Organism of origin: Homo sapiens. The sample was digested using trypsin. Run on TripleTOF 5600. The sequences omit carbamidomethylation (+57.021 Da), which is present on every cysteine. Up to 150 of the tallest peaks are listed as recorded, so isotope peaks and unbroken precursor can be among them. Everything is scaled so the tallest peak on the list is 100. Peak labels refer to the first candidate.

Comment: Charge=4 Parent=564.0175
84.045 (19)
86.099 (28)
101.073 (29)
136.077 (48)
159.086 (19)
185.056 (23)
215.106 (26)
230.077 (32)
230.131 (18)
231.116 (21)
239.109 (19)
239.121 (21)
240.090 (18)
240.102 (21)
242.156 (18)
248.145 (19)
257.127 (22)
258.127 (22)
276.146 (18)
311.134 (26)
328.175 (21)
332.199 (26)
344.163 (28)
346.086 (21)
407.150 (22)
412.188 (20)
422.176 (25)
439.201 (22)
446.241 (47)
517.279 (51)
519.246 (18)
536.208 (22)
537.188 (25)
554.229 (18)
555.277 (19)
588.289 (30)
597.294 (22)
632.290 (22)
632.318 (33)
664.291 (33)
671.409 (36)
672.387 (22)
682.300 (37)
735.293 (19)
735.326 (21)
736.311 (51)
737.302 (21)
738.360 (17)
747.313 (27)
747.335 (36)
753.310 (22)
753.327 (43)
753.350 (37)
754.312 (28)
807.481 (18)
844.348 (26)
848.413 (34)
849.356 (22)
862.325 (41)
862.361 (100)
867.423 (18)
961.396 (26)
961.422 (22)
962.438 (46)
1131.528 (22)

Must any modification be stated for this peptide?
Modifications to report: none.

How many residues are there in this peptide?
The peptide has 20 residues.

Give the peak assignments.
84.045 imm. Q-NH3, 86.099 imm. L/I, 101.073 a1, 136.077 imm. Y, 215.106 y4-NH3 2+, 248.145 a2, 258.127 b2-H2O, 332.199 y3, 422.176 b3-NH3, 439.201 b3, 446.241 y4, 517.279 y5, 536.208 b4-H2O, 554.229 b4, 664.291 b5-H2O, 682.300 b5, 735.326 b6-H2O, 736.311 b6-NH3, 747.335 y7, 753.327 b6, 844.348 y8-H2O, 848.413 b7-H2O, 862.361 y8, 961.422 y9, 1131.528 y11

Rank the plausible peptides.
QFYDQALQQAVVDDDANNAK
Estimated probability: 99%
Not ruled out: none close

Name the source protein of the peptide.
CD81 antigen (CD81, P60033), residues 125 to 144.